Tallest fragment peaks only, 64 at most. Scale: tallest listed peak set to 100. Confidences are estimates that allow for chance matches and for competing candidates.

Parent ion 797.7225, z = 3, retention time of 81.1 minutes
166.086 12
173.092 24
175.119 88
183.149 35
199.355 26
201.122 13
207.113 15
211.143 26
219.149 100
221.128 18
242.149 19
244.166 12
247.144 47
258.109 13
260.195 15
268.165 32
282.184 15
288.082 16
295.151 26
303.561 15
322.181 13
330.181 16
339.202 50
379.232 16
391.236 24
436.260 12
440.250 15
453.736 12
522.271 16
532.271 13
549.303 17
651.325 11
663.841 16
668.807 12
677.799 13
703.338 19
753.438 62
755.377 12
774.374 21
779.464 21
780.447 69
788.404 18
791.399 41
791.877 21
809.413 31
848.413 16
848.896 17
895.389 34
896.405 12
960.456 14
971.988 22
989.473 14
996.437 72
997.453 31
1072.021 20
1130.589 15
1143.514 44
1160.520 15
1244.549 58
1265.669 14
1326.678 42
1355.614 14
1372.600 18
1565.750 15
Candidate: ATSNGPPLAPLQTFTDEEMMIK
Match probability: 0.99
Chemical formula: C104H167N25O35S2
Theoretical neutral mass: 2390.1498 Da
Precursor mass error: -1.7 ppm
Backbone bonds with an ion: 11 of 21
Source protein: Short/branched chain specific acyl-CoA dehydrogenase, mitochondrial (ACADSB, Q5EAD4)
Organism: Bos taurus
Measured neutral mass: 2390.146 Da
Order not fixed by the main ion series: A1-T2, S3-A9, P10-L11, D16-E17, I21-K22
Peaks accounted for:
y(8): 996.44
y(10): 1244.55
int(PLQ): 339.20
y(9): 1143.51
b(9)-H2O: 791.40
y(7): 895.39
b(9): 809.41
y(3): 391.24
b(2): 173.09
y(17)-H2O 2+: 971.99
y(13) 2+: 791.88
y(11): 1372.60
y(4): 522.27
int(PPLA): 379.23
b(12)-NH3: 1130.59
int(PLQT): 440.25
y(2): 260.20
y(11)-H2O 2+: 677.80
y(5): 651.33

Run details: This sample is of Bos taurus origin. Sample details: strain: German Holstein; material: kidney cortex and medulla; medium: total mixed ration, 15% crude protein. The proteins were cleaved with trypsin. The peptides were measured on Q Exactive HF.